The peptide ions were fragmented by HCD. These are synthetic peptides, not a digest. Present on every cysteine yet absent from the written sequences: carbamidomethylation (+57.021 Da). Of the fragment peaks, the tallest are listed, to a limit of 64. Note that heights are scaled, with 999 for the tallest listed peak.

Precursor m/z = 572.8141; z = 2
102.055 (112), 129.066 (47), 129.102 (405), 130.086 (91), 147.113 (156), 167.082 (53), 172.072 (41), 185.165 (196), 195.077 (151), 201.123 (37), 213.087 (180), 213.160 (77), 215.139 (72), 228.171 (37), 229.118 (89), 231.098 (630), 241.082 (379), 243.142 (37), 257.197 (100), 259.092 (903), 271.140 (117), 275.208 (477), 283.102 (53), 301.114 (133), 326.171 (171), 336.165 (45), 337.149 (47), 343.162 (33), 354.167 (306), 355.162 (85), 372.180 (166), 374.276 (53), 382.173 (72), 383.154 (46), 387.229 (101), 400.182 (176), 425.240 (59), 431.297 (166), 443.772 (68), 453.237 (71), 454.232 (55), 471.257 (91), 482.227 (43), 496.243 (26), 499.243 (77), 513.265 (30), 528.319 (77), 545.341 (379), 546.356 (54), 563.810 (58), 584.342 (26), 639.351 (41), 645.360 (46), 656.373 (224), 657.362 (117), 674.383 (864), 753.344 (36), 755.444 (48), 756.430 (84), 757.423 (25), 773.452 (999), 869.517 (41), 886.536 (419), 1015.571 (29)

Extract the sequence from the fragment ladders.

The precursor at m/z 572.8141 with charge 2+ has a neutral mass of 1143.614 Da.

The y-ion series, read from the C-terminus, with a start of 19.018 (water plus a proton):
y1 147.113: +128.095 = K
y2 275.208: +128.095 = K
y3 374.276: +99.068 = V
y4 431.297: +57.021 = G
y5 545.341: +114.044 = N
y6 674.383: +129.042 = E
y7 773.452: +99.069 = V
y8 886.536: +113.084 = L/I
y9 1015.571: +129.035 = E
Last y -> MH+ (whole peptide): 129.05 = E

Take a proton (1.007) as the start and read the b series from the N-terminus:
b2 259.092: +258.085 = perhaps E + E
b3 372.180: +113.088 = L/I

The peptide in the match is EEIVENGVKK, at 1143.614 Da by calculation. Telling L from I takes more than these masses.

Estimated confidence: secure
Peak assignments:
* 147.113 = y1
* 275.208 = y2
* 374.276 = y3
* 431.297 = y4
* 545.341 = y5
* 674.383 = y6
* 773.452 = y7
* 387.229 = y7++
* 886.536 = y8
* 443.772 = y8++
* 1015.571 = y9
* 259.092 = b2
* 372.180 = b3
* 129.102 = y1-H2O
* 130.086 = y1-NH3
* 257.197 = y2-H2O
* 528.319 = y5-NH3
* 656.373 = y6-H2O
* 657.362 = y6-NH3
* 755.444 = y7-H2O
* 756.430 = y7-NH3
* 869.517 = y8-NH3
* 241.082 = b2-H2O
* 354.167 = b3-H2O
* 453.237 = b4-H2O
* 753.344 = b7-H2O
* 102.055 = a1
* 231.098 = a2
* 563.810 = parent-H2O++
* 172.072 = NG internal
* 185.165 = IV-CO internal
* 201.123 = VE-CO internal
* 213.160 = IV internal
* 228.171 = VK internal
* 229.118 = VE internal
* 271.140 = NGV internal
* 283.102 = ENG-H2O internal
* 301.114 = ENG internal
* 343.162 = VEN internal
* 400.182 = VENG internal